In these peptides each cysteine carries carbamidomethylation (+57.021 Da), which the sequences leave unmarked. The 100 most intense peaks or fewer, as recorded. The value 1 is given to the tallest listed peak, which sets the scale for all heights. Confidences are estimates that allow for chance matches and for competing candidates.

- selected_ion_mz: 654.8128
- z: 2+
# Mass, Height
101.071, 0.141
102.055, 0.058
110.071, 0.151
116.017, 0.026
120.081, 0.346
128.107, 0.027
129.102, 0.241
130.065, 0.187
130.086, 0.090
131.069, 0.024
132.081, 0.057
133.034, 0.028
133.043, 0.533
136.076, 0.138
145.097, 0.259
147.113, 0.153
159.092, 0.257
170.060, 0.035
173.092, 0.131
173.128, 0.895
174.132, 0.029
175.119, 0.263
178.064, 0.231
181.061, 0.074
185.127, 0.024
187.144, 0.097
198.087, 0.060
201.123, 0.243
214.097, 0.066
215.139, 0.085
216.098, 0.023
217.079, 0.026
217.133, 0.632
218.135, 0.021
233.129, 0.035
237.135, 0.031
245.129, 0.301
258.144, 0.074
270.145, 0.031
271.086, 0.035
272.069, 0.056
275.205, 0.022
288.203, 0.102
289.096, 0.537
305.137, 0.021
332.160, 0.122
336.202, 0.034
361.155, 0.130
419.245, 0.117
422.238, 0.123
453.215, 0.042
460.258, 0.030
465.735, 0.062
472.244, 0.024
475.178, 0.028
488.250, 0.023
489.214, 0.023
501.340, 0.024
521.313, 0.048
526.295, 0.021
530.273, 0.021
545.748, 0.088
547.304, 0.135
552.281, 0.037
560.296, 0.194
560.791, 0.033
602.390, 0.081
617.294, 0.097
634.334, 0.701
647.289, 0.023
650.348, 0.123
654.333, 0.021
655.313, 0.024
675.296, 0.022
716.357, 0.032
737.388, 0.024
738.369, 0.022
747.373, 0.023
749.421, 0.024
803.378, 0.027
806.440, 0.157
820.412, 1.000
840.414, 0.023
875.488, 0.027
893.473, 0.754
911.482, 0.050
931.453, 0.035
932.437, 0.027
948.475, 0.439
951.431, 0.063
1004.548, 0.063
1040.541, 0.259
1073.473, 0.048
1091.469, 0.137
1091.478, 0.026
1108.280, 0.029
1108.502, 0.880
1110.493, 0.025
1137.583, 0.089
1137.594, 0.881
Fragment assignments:
101.071  immonium Q
133.043  immonium C(cam)
159.092  immonium W
173.128  a(2)
174.132  a(2) isotope
175.119  y(1)
201.123  b(2)
288.203  y(2)
361.155  b(3)
419.245  y(3)
465.735  y(7)-H2O^2+
475.178  int(CQW)
489.214  b(4)
530.273  y(4)-NH3
545.748  y(8)-H2O^2+
547.304  y(4)
634.334  y(5)
675.296  b(5)
803.378  y(6)-NH3
820.412  y(6)
931.453  y(7)-NH3
948.475  y(7)
1091.478  y(8)-NH3
1108.502  y(8)
Call: SICQWSQMIR
Assignment confidence: very high
Could also be: none close
Modified residues: only the fixed ones
Share of listed intensity explained: 43%
Bonds covered: 8 of 9
Protein: UMOD/GP2/OIT3-like D8C domain-containing protein (NEMVEDRAFT_v1g242253, A7S1S9)
Taxon: Nematostella vectensis
Cleavage: one end was not made by the enzyme
Residues the ladder does not order: S1-I2

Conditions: The sample derives from Nematostella vectensis. Proteins were digested with trypsin. These spectra were measured on Q Exactive. Processing: isotope clusters collapsed and converted to charge 1; other peaks left as measured.